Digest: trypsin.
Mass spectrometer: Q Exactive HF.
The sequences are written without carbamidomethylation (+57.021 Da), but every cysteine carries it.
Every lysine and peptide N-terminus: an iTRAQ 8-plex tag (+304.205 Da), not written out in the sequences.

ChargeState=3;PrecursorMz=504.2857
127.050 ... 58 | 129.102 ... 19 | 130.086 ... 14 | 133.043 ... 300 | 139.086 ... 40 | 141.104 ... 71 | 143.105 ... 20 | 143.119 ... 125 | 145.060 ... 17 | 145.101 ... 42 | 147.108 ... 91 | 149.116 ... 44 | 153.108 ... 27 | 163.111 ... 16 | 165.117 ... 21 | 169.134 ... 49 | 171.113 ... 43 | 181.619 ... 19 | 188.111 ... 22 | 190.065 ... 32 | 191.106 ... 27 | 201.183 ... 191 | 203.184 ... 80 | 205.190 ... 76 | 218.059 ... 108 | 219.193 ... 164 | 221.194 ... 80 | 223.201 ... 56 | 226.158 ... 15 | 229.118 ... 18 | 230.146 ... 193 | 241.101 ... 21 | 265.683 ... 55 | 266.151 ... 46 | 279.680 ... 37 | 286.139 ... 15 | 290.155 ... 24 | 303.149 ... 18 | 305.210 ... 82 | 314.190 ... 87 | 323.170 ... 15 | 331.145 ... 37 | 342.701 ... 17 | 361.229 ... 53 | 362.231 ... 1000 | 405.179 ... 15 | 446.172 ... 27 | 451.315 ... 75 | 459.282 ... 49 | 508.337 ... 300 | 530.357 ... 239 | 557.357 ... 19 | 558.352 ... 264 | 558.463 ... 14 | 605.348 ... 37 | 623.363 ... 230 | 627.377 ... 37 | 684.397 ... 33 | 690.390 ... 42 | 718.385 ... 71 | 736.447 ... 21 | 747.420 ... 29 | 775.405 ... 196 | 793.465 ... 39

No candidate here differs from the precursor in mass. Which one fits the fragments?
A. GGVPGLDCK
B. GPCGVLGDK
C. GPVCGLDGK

Choice C (GPVCGLDGK).

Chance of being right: 0.99
Ion assignments: imm(C(cam)) = 133.043, internal-GL-CO = 143.119, internal-GL = 171.113, internal-CG-CO = 190.065, internal-CG = 218.059, y1^2+ = 226.158, internal-LD = 229.118, internal-GLD = 286.139, whole tag = 305.210, b1 = 362.231, y1 = 451.315, b2 = 459.282, y2 = 508.337, a3 = 530.357, b3 = 558.352, y3-H2O = 605.348, y3 = 623.363, a4 = 690.390, b4 = 718.385, y4 = 736.447, b5 = 775.405, y5 = 793.465